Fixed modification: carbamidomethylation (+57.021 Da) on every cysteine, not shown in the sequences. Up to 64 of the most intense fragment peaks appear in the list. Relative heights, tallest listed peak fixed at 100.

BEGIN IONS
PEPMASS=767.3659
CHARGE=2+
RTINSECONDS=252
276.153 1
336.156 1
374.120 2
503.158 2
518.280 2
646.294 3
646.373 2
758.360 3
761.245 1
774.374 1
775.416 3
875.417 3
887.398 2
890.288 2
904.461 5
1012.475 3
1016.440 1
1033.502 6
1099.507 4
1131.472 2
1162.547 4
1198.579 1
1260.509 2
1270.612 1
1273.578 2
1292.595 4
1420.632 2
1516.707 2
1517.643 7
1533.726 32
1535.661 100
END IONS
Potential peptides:
1) TYAVSHTQEDLNR | 90%
Elemental formula: C64H100N20O24 | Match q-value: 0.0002 | Protein's organism: Mus musculus | Measured neutral mass: 1532.717 Da
Annotation:
336.16: b3
758.36: p-18^2
774.37: y6
875.42: y7
1012.48: y8
1099.51: y9
1198.58: y10
1533.73: p
Likely interfering peptide: DEEEEEEKLEEK [z=2] - y2 276.15, b3 374.12, b4 503.16, y4 518.28, y5 646.37, b6 761.25, y6 775.42, b7 890.29, y7 904.46, y8 1033.50, b9 1131.47, y9 1162.55, b10 1260.51, y11 1420.63

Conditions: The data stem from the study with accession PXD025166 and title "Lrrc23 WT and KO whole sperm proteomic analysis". Organism(s): Mus musculus. Recorded for this sample: material: sperm; genotype: wild type; extract: urea lysate, trypsin digest. Protein cleavage by trypsin. Acquired on timsTOF Pro.